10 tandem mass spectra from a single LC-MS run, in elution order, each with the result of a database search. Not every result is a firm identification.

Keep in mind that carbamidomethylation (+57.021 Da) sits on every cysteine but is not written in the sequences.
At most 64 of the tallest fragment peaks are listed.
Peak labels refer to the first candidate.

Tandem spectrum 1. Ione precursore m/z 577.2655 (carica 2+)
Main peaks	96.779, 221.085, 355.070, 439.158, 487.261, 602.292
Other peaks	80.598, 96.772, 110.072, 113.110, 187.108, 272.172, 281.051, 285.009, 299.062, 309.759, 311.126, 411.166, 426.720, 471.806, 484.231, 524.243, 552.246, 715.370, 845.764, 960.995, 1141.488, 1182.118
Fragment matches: 272.172 is y2 +PR, 487.261 is y4 +NT, 602.292 is y5 +N(+0.98), 715.370 is y6 +I, 426.720 is y7++ +H, 484.231 is y8++ +D, 439.158 is b4, 552.246 is b5 +I, 411.166 is a4, 524.243 is a5, 110.072 is imm(H)
Suggested sequence: GEDHIN(+0.98)NTPR
Match probability: 0.98
Precursor mass error: +0.4 ppm; Taxon: Escherichia coli; Residues whose order the peaks leave open: G1-E2, N7-T8, P9-R10

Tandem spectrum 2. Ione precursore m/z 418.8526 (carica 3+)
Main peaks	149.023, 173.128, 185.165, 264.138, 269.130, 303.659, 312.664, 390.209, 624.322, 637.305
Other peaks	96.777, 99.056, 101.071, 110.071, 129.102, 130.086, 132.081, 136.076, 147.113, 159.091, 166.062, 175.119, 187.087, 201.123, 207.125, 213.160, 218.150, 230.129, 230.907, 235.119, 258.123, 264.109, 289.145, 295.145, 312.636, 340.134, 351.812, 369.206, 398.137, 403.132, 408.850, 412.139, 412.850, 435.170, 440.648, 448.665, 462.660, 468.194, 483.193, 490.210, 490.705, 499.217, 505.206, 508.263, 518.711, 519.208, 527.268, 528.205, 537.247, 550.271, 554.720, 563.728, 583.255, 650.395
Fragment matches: none
Suggested sequence: unassigned

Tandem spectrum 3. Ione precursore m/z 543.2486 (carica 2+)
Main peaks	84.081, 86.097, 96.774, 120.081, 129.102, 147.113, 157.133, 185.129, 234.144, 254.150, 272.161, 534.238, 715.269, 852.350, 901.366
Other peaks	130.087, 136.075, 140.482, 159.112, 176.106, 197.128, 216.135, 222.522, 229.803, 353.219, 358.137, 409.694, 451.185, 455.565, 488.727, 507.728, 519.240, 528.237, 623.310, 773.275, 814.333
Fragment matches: 147.113 is y1 +K, 234.144 is y2 +S, 715.269 is y6, 358.137 is y6++, 814.333 is y7 +V, 901.366 is y8 +S, 451.185 is y8++, 507.728 is y9++ +L, 185.129 is b2 +AL, 272.161 is b3 +S, 852.350 is b8, 129.102 is y1-H2O, 130.087 is y1-NH3, 216.135 is y2-H2O, 254.150 is b3-H2O, 353.219 is b4-H2O, 157.133 is a2, 534.238 is prec-H2O++, 197.128 is int. VP, 84.081 is imm(K-NH3), 86.097 is imm(L/I)
Suggested sequence: ALSVPCSDSK + a sodium ion in place of a proton (+21.982 Da) (site open)
Match probability: 0.90
Taxon: Escherichia coli

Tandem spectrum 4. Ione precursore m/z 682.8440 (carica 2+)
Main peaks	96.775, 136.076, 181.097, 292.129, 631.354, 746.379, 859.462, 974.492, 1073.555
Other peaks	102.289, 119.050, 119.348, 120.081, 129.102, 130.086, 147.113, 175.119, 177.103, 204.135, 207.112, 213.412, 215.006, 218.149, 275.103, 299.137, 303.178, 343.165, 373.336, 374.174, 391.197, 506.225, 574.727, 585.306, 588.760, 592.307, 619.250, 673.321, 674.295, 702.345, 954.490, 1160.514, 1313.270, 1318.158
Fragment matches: 175.119 is y1 +R, 303.178 is y2 +Q, 631.354 is y5 +NLT, 746.379 is y6 +N(+0.98), 859.462 is y7 +I, 974.492 is y8 +D, 1073.555 is y9 +V, 292.129 is b2 +YQ, 391.197 is b3 +V, 506.225 is b4 +D, 592.307 is y10-H2O++, 275.103 is b2-NH3, 374.174 is b3-NH3, 136.076 is imm(Y)
Suggested sequence: YQVDIN(+0.98)NLTQR
Match probability: 0.98
Precursor mass error: +0.2 ppm; Taxon: Escherichia coli; Residues whose order the peaks leave open: Y1-Q2, N7-T9

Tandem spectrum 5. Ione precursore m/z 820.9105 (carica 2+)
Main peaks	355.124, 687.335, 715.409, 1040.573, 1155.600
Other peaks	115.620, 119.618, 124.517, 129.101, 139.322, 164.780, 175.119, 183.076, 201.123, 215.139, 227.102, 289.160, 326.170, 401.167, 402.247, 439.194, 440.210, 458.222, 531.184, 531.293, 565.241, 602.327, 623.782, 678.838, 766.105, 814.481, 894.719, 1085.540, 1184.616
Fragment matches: 175.119 is y1 +R, 289.160 is y2 +N, 402.247 is y3 +I, 531.293 is y4 +E, 602.327 is y5 +A, 715.409 is y6 +L, 814.481 is y7 +V, 1040.573 is y9 +PE, 1155.600 is y10 +D, 183.076 is b2-H2O, 355.124 is b4-H2O, 227.102 is int. PE, 326.170 is int. LDP, 401.167 is int. N(+0.98)GLD
Suggested sequence: EAN(+0.98)GLDPEVLAEINR
Match probability: 0.90
Precursor mass error: +0.7 ppm; Taxon: Escherichia coli; Residues whose order the peaks leave open: E1-L5, P7-E8

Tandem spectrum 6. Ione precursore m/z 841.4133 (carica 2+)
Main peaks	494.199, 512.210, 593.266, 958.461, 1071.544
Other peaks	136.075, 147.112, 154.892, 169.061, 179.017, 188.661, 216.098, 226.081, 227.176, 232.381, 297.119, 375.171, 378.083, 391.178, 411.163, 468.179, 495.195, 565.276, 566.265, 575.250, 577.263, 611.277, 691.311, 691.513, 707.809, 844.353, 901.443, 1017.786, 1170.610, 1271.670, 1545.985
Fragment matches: 147.112 is y1 +K, 391.178 is y3 +DE, 577.263 is y4 +W, 691.311 is y5 +N, 901.443 is y7 +PL, 958.461 is y8 +G, 1071.544 is y9 +I, 1170.610 is y10 +V, 1271.670 is y11 +T, 169.061 is b2 +AN(-17.03), 226.081 is b3 +G, 297.119 is b4 +A, 411.163 is b5 +N, 512.210 is b6 +T, 611.277 is b7 +V, 494.199 is b6-H2O, 593.266 is b7-H2O, 216.098 is int. NT
Suggested sequence: AN(-17.03)GANTVIGPLNWDEK
Match probability: 0.70

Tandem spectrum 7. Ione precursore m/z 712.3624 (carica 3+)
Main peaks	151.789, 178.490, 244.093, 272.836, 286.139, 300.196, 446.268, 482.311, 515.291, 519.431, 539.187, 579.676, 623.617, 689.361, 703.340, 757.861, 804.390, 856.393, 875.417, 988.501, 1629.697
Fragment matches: 689.361 is y6, 804.390 is y7 +D, 875.417 is y8 +A, 988.501 is y9 +L, 703.340 is b6, 856.393 is b8-H2O
Suggested sequence: LQNEFAGNISALADAENISR with an M+2 precursor
Match probability: 0.90
Taxon: Escherichia coli; Residues whose order the peaks leave open: L1-A6, G7-A11, A15-R20

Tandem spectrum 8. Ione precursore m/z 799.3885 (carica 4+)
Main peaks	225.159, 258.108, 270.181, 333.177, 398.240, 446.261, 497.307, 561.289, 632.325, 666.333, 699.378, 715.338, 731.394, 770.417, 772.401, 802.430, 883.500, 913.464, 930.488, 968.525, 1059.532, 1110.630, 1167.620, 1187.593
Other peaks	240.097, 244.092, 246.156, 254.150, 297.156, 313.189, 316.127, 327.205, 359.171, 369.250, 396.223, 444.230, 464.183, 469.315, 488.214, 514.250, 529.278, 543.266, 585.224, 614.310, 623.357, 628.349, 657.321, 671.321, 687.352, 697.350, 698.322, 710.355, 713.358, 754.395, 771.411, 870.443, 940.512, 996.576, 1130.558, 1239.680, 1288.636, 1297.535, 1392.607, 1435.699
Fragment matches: 333.177 is y3 +N(+0.98)AK, 446.261 is y4 +I, 561.289 is y5 +D, 632.325 is y6 +A, 731.394 is y7 +V, 802.430 is y8 +A, 930.488 is y9 +Q, 1059.532 is y10 +E, 1187.593 is y12 +GA, 1288.636 is y13 +T, 1435.699 is y14 +F, 270.181 is b3 +VAV, 369.250 is b4 +V, 497.307 is b6 +GA, 628.349 is b7 +M, 772.401 is b9 +SG, 968.525 is b11 +PV, 1167.620 is b13 +AQ, 614.310 is y6-H2O, 913.464 is y9-NH3, 754.395 is b9-H2O, 469.315 is a6, 240.097 is int. QE-H2O, 244.092 is int. DQ, 254.150 is int. GPV, 258.108 is int. QE, 327.205 is int. AVVG, 396.223 is int. PVAQ
Suggested sequence: VAVVGAMSGPVAQYGDQEFTGAEQAVADIN(+0.98)AK
Match probability: 0.95
Precursor mass error: +0.4 ppm; Residues whose order the peaks leave open: V1-V3, G5-A6, S8-G9, P10-V11, A12-Q13, Y14-E18, G21-A22, N30-K32

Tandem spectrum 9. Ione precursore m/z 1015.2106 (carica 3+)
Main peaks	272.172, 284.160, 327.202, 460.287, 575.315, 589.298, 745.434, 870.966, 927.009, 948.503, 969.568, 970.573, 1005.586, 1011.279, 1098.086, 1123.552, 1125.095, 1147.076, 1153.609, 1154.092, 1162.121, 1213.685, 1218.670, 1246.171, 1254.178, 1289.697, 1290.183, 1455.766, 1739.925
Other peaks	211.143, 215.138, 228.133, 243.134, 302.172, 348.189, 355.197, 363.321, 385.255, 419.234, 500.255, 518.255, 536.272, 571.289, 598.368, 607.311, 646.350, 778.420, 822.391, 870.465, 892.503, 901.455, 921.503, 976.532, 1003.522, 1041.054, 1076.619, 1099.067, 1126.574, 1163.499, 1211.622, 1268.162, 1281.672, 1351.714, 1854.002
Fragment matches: 272.172 is y2 +PR, 385.255 is y3 +L, 598.368 is y6 +AAA, 745.434 is y7 +F, 892.503 is y8 +F, 1005.586 is y9 +L, 1076.619 is y10 +A, 1213.685 is y11 +H, 1455.766 is y13 +NQ, 1739.925 is y16 +NAV, 870.465 is y16++, 927.009 is y17++ +L, 976.532 is y18++ +V, 1041.054 is y19++ +E, 1098.086 is y20++ +N, 1162.121 is y21++ +Q, 1218.670 is y22++ +L, 1254.178 is y23++ +A, 1289.697 is y24++ +A, 302.172 is b3 +STL, 536.272 is b5 +YA, 607.311 is b6 +A, 1153.609 is y21-NH3++, 284.160 is b3-H2O, 518.255 is b5-H2O, 589.298 is b6-H2O, 211.143 is int. LP, 215.138 is int. TL, 228.133 is int. LN, 327.202 is int. VLN, 348.189 is int. LYA, 870.966 is y16++ iso1
Suggested sequence: STLYAALQNEVLNAVNQHALFFAAALPR with an M+1 precursor
Match probability: 0.99
Taxon: Escherichia coli; Residues whose order the peaks leave open: S1-L3, N13-V15, N16-Q17, P27-R28

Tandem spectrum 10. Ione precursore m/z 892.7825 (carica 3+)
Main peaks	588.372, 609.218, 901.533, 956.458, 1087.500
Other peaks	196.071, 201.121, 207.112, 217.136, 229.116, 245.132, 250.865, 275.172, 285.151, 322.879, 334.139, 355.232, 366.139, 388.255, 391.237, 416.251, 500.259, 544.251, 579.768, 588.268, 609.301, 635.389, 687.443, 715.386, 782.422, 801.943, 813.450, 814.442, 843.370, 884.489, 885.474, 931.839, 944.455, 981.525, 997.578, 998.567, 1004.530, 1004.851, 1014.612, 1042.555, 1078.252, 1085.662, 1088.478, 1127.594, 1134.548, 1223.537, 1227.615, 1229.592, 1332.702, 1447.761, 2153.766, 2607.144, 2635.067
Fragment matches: 275.172 is y2 +QK, 388.255 is y3 +L, 588.372 is y5 +SI, 687.443 is y6 +V, 901.533 is y8 +DV, 1014.612 is y9 +I, 1085.662 is y10 +A, 1332.702 is y12 +CS, 843.370 is b8, 956.458 is b9 +L, 1087.500 is b10 +M, 1229.592 is b12 +AA, 997.578 is y9-NH3, 355.232 is int. ILQ
Suggested sequence: APSPMEMVLMAAGGCSAIDVVSILQK with an M+1 precursor
Match probability: 0.90
Taxon: Escherichia coli; Residues whose order the peaks leave open: A1-V8, C15-S16, D19-V20, S22-I23, Q25-K26

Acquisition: The study covers Escherichia coli and Bacillus subtilis subsp. subtilis 6051-HGW. Digest: trypsin. Instrument: Q Exactive Plus (fragmentation by HCD).